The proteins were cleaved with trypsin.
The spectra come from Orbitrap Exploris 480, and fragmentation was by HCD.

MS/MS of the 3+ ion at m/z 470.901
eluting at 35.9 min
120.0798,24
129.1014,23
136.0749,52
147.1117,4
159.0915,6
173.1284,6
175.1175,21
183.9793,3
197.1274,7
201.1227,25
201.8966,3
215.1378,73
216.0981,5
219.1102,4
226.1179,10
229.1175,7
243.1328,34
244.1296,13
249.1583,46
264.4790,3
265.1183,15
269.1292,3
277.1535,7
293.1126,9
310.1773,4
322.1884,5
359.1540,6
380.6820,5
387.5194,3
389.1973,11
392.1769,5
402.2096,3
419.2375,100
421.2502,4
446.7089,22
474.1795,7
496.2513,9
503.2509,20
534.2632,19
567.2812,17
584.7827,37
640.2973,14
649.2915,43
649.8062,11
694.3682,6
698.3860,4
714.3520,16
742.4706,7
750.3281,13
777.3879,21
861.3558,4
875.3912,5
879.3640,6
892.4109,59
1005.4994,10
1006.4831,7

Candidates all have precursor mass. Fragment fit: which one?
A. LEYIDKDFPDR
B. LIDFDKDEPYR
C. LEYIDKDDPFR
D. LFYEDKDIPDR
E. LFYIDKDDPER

The answer is C, LEYIDKDDPFR.

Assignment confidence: almost certain
Annotation: F immonium = 120.0798, Y immonium = 136.0749, y1 = 175.1175, int(ID-CO) = 201.1227, a2 = 215.1378, int(ID) = 229.1175, b2 = 243.1328, int(DK) = 244.1296, int(YI-CO) = 249.1583, int(EY-CO) = 265.1183, int(YI) = 277.1535, int(EY) = 293.1126, y2 = 322.1884, int(DKD) = 359.1540, y6-NH3++ = 380.6820, y6++ = 389.1973, int(YID) = 392.1769, y3-NH3 = 402.2096, y3 = 419.2375, y7++ = 446.7089, int(DKDD) = 474.1795, y8++ = 503.2509, y4 = 534.2632, y9++ = 584.7827, y10-H2O++ = 640.2973, y5 = 649.2915, y6 = 777.3879, y7-NH3 = 875.3912, y7 = 892.4109, y8 = 1005.4994